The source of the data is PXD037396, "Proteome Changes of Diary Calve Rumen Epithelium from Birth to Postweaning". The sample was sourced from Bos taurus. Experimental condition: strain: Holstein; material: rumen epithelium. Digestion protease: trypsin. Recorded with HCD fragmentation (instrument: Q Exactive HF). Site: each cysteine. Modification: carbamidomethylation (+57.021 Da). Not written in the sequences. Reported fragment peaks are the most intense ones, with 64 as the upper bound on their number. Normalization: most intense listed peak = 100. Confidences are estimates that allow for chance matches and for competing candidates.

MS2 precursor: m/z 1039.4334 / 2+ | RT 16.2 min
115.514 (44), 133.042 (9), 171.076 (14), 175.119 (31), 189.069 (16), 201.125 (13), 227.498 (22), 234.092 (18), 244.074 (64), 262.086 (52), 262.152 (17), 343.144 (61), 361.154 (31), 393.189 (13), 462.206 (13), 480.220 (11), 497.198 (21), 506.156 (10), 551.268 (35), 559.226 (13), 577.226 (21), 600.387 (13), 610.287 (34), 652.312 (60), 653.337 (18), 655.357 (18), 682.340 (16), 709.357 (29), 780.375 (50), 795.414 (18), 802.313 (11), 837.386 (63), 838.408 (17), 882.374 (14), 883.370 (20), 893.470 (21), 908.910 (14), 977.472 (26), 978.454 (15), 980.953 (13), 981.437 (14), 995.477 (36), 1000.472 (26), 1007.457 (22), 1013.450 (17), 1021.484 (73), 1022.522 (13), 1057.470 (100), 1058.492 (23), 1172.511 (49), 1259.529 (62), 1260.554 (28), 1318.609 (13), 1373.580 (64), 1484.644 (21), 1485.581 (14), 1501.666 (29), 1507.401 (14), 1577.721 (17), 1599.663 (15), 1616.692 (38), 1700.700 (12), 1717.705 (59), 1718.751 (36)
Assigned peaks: 175.119: y1, 262.152: y2, 393.189: y3, 551.268: y5, 652.312: y6, 780.375: y7, 837.386: y8, 1057.470: y10, 1172.511: y11, 1259.529: y12, 1373.580: y13, 1616.692: y15, 1717.705: y16, 908.910: y17²⁺, 262.086: b2, 361.154: b3, 462.206: b4, 577.226: b5, 1599.663: y15-NH3, 1700.700: y16-NH3, 244.074: b2-H2O, 343.144: b3-H2O, 559.226: b5-H2O, 802.313: b7-NH3, 133.042: a1, 234.092: a2, 201.125: internal TV
Candidate sequences:
1) CTVTDQNSDGYGQTGTMSR, confident, 99%
Modifications: only the fixed ones
Error: +2.2 ppm
Matched intensity: 55%
Cleavages seen: 15 of 18
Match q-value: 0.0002
Protein: Desmoplakin (DSP, E1BKT9)
Order taken from the database: C1-T2, G10-Y11, G15-T16